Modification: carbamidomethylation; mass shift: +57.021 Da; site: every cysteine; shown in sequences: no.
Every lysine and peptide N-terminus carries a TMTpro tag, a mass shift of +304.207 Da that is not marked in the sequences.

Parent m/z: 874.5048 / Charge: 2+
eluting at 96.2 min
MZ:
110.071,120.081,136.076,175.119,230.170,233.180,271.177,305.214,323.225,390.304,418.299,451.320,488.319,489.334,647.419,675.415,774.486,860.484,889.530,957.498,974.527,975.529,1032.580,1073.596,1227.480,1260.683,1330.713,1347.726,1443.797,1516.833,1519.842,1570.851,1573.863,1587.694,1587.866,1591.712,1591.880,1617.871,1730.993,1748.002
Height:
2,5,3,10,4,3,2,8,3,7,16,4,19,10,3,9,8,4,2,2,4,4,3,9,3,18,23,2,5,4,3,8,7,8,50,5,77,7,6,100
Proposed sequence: LAWVNSGLDSILR, probability 0.99
PTMs: only the fixed ones
Calculated monoisotopic mass: 1746.9953 Da
Intensity explained: 56%
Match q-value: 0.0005
From protein: Interleukin-6 receptor subunit beta (Il6st, P40190)
Taxon: Rattus norvegicus
Measured neutral mass: 1746.995 Da
Residues the ladder does not order: S6-G7, L8-D9
Peak labels:
| m/z | ion |
|---|---|
| 1748.002 | precursor |
| 1330.713 | y12 |
| 488.319 | y4 |
| 1260.683 | b9 |
| 418.299 | b1 |
| 489.334 | b2 |
| 175.119 | y1 |
| 1073.596 | y10 |
| 675.415 | b3 |
| 774.486 | b4 |
| 305.214 | intact tag |
| 390.304 | a1 |
| 975.529 | y9 isotope |
| 974.527 | y9 |
| 860.484 | y8 |
| 647.419 | a3 |
| 1032.580 | b7 |
| 271.177 | y2-NH3 |
| 957.498 | y9-NH3 |
| 1347.726 | b10 |

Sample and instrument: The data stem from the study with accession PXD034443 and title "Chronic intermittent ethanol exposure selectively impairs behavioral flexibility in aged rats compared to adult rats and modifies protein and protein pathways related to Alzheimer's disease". Source species: Rattus norvegicus. Conditions of this sample: material: hippocampus; time: aged (70 weeks old at start); tmt mix: ethanol gavage and water gavage rats; fraction: 19. Enzymatic digestion was performed using trypsin. Mass spectrometer: Q Exactive HF.